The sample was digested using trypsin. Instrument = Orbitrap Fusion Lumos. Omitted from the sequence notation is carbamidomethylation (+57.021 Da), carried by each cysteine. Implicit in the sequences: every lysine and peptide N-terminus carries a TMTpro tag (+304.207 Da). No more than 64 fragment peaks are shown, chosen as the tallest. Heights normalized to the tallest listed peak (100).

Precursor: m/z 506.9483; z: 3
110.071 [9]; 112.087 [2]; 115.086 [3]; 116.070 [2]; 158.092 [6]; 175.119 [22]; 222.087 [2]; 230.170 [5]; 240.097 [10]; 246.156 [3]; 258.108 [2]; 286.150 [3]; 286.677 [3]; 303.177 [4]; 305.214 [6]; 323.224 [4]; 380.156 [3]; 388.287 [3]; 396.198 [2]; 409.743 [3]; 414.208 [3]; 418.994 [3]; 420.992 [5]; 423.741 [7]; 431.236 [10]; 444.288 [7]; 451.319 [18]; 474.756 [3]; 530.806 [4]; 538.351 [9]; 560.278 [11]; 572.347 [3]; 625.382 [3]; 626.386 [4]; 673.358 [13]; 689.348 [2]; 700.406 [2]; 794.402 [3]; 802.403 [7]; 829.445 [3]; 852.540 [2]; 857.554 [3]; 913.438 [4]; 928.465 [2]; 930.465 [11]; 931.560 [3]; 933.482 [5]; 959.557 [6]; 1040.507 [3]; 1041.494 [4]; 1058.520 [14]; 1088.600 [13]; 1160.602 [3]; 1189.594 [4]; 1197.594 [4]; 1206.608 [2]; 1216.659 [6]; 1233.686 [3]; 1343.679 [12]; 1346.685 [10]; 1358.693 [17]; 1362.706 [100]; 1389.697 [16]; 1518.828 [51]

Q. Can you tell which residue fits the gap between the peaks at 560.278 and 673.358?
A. A residue mass of 113.084, that of leucine or isoleucine (L/I), matches the observed gap of 113.080.

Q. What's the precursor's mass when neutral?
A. 1517.823 Da, from (m/z − 1.00728) × 3.

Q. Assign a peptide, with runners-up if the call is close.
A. RQQELEQQR 0.99

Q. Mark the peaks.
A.
imm R-NH3: 112.087
y1-NH3: 158.092
y1: 175.119
y2-NH3: 286.150
b2-NH3 2+: 286.677
y2: 303.177
cleaved tag: 305.214
y3-NH3: 414.208
b4 2+: 423.741
y3: 431.236
y4: 560.278
b2-NH3: 572.347
y5: 673.358
b3-NH3: 700.406
y6: 802.403
b4-NH3: 829.445
y7-NH3: 913.438
y7: 930.465
a5: 931.560
b5: 959.557
y8-H2O: 1040.507
y8-NH3: 1041.494
y8: 1058.520
b6: 1088.600
b7: 1216.659
precursor: 1518.828

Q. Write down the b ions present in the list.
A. b4, b5, b6 and b7.